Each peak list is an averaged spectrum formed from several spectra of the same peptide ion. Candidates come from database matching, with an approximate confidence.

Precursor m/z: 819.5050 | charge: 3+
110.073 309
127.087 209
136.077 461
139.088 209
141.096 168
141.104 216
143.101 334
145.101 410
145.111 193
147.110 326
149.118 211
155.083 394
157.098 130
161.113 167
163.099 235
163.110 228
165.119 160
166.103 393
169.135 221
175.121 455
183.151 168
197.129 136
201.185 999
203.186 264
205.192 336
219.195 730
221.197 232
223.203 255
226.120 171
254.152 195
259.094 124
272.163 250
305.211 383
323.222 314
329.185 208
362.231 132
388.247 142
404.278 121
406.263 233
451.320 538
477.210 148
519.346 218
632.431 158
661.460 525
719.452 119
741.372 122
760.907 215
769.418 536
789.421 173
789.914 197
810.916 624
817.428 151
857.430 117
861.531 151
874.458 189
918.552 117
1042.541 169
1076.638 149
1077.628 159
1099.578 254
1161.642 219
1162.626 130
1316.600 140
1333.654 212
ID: [+304.2054]-TLLSAAGYGPQK[+304.2054]PLK[+304.2054]
Probability: 0.99
Modifications: an iTRAQ 8-plex tag on the N-terminus, an iTRAQ 8-plex tag on K12 and an iTRAQ 8-plex tag on K15; Share of listed intensity explained: 18%; Protein's organism: Escherichia coli; Order not shown by the fragments: Y8-K12, P13-L14
Peak identities: {"136.08": "imm(Y)", "305.21": "tag ion", "406.26": "b1", "451.32": "y1", "519.35": "b2", "632.43": "b3", "661.46": "y3", "719.45": "b4", "861.53": "b6", "918.55": "b7"}

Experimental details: The sample derives from Escherichia coli. Peptide fragmentation: HCD.